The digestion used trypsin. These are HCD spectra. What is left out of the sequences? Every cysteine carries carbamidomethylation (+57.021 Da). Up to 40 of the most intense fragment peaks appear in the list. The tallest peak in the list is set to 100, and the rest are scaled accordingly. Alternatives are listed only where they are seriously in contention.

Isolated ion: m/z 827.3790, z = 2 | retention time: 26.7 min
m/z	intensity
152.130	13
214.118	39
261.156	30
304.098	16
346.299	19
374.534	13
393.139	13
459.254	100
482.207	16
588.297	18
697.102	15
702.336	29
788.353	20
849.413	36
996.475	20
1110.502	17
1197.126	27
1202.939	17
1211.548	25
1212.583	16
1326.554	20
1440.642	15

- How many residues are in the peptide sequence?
  It has 14 residues.

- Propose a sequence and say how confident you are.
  {"VNNDTNFFNEPTNK": "near certain"}

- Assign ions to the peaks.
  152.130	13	?
214.118	39	b2
261.156	30	y2
304.098	16	?
346.299	19	?
374.534	13	?
393.139	13	?
459.254	100	y4
482.207	16	?
588.297	18	y5
697.102	15	?
702.336	29	y6
788.353	20	?
849.413	36	y7
996.475	20	y8
1110.502	17	y9
1197.126	27	?
1202.939	17	?
1211.548	25	y10
1212.583	16	?
1326.554	20	?
1440.642	15	y12

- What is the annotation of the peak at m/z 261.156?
  The signal at m/z 261.156 corresponds to y2, namely the last 2 residues (NK), charge 1+.

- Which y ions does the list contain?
  y2, y4, y5, y6, y7, y8, y9, y10 and y12.

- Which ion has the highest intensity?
  You are looking at y4 at m/z 459.254, which corresponds to the last 4 residues (PTNK), charge 1+.

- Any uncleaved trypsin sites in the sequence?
  No site was missed.